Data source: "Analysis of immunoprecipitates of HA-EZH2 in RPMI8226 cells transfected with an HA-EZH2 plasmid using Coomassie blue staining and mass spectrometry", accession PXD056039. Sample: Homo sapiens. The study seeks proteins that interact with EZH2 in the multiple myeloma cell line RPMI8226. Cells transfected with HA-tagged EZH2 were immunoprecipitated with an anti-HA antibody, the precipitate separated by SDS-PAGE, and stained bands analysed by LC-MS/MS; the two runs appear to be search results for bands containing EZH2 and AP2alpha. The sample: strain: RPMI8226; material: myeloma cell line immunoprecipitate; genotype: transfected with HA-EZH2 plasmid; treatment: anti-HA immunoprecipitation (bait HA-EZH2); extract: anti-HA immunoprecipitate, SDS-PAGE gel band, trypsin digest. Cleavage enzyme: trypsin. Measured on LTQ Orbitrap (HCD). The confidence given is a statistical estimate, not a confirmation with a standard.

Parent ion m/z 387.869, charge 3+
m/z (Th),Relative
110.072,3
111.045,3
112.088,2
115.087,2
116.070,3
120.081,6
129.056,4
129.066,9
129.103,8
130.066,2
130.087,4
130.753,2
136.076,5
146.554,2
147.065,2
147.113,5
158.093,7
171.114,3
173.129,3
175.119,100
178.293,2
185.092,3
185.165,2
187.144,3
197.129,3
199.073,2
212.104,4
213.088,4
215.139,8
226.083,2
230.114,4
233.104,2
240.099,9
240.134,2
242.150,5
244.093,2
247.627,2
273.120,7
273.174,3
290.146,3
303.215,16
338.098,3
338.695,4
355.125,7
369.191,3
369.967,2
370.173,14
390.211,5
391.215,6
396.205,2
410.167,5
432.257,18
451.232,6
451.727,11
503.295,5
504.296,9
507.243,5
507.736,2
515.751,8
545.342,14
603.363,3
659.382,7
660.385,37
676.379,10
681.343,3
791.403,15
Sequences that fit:
- IEQDMLEKR	very strong, 99%
Elemental formula: C48H84N14O17S
Calculated mass: 1160.5860 Da
Matched intensity: 48%
Backbone bonds with an ion: 6 of 8
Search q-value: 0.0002
Protein: Nexilin (NEXN, Q0ZGT2)
Position in protein: 129-137
Taxon: Homo sapiens
Order not fixed by the main ion series: I1-Q3
What each peak is: {"y(1)": 175.119, "y(2)": 303.215, "y(3)": 432.257, "y(4)": 545.342, "y(4)(2+)": 273.174, "y(5)": 676.379, "y(5)(2+)": 338.695, "y(6)": 791.403, "y(6)(2+)": 396.205, "y(1)-NH3": 158.093, "y(7)-H2O(2+)": 451.232, "y(7)-NH3(2+)": 451.727, "y(8)-H2O(2+)": 515.751, "a(2)": 215.139, "int QD": 244.093, "immonium R-NH3": 112.088}